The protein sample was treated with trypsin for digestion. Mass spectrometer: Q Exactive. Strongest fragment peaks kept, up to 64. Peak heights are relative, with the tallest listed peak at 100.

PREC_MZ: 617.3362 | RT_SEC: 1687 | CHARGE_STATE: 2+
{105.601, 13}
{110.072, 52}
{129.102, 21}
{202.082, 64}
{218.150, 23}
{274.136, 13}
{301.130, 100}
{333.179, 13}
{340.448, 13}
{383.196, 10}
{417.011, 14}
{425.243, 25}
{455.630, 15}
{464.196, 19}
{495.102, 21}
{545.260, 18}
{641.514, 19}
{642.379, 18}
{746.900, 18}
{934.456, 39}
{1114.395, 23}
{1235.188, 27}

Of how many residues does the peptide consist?
Peptide length = 10 residues.

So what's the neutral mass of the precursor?
(m/z − 1.00728) × 2 = 1232.658 Da.

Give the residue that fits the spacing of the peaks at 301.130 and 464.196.
The distance between the peaks is 163.066, which fits the residue mass of tyrosine (Y), 163.063.

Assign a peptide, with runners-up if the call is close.
YHYKPIVDAK (confident)

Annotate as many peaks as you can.
b2 = 301.130, Imm-H = 110.072, int. PIVD = 425.243, y2 = 218.150, y1-H2O = 129.102, b3 = 464.196, y6 = 642.379, y3 = 333.179

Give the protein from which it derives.
Capsule assembly protein Wzi (HMPREF9195_00921, A0AA87NUU3, Treponema medium), residues 484 to 493.

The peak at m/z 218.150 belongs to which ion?
m/z 218.150 is identified as y2, representing the last 2 residues (AK), charge 1+.

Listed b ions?
b2 and b3.